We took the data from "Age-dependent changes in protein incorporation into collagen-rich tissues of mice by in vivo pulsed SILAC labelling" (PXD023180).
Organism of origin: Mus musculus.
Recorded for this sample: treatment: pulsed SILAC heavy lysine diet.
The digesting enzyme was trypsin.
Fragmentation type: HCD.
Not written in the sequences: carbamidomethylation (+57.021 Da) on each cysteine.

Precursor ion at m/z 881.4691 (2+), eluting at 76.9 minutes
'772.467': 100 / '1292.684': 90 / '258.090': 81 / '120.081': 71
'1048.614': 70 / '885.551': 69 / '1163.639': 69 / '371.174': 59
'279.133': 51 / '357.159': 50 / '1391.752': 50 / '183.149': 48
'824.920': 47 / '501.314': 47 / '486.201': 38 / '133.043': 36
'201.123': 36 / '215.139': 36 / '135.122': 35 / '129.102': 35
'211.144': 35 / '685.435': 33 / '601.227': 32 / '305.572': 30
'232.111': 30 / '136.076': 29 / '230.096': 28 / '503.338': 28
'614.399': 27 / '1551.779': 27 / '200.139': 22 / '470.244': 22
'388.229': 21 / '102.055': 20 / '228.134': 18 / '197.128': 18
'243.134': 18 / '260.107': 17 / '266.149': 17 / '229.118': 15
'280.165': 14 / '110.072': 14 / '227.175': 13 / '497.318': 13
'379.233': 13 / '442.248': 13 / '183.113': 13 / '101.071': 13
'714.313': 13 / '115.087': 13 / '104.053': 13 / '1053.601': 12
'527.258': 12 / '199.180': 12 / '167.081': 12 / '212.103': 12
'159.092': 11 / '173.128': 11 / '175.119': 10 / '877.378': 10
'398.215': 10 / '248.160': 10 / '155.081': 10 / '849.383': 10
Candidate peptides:
1) LPCVEDYLSAILNRV (prob. 0.90)
Modifications: only the fixed ones | Molecular formula: C78H128N20O24S | Theoretical neutral mass: 1760.9131 Da | Cleavages seen: 12 of 14 | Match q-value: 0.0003 | Measured neutral mass: 1760.924 Da | Cleavage: one end was not made by the enzyme | Order taken from the database: N13-V15
Fragment matches:
'772.467': 100 "y7" / '1292.684': 90 "y11" / '258.090': 81 "int(PC)" / '120.081': 71 "none"
'1048.614': 70 "y9" / '885.551': 69 "y8" / '1163.639': 69 "y10" / '371.174': 59 "b3"
'279.133': 51 "none" / '357.159': 50 "int(PCV)" / '1391.752': 50 "y12" / '183.149': 48 "a2"
'824.920': 47 "y14²⁺" / '501.314': 47 "y4" / '486.201': 38 "int(PCVE)" / '133.043': 36 "Imm-C(cam)"
'201.123': 36 "int(LS)" / '215.139': 36 "none" / '135.122': 35 "none" / '129.102': 35 "none"
'211.144': 35 "b2" / '685.435': 33 "y6" / '601.227': 32 "int(PCVED)" / '305.572': 30 "none"
'232.111': 30 "int(CV-CO)" / '136.076': 29 "Imm-Y" / '230.096': 28 "int(PC-CO)" / '503.338': 28 "none"
'614.399': 27 "y5" / '1551.779': 27 "y13" / '200.139': 22 "int(LN-CO)" / '470.244': 22 "b4"
'388.229': 21 "y3" / '102.055': 20 "Imm-E" / '228.134': 18 "int(LN)" / '197.128': 18 "none"
'243.134': 18 "none" / '260.107': 17 "int(CV)" / '266.149': 17 "none" / '229.118': 15 "int(VE)"
'280.165': 14 "none" / '110.072': 14 "none" / '227.175': 13 "int(IL)" / '497.318': 13 "int(ILNR)"
'379.233': 13 "none" / '442.248': 13 "a4" / '183.113': 13 "int(LS-H2O)" / '101.071': 13 "none"
'714.313': 13 "b6" / '115.087': 13 "none" / '104.053': 13 "none" / '1053.601': 12 "none"
'527.258': 12 "none" / '199.180': 12 "int(IL-CO)" / '167.081': 12 "none" / '212.103': 12 "none"
'159.092': 11 "none" / '173.128': 11 "int(LS-CO)" / '175.119': 10 "none" / '877.378': 10 "b7"
'398.215': 10 "none" / '248.160': 10 "none" / '155.081': 10 "none" / '849.383': 10 "a7"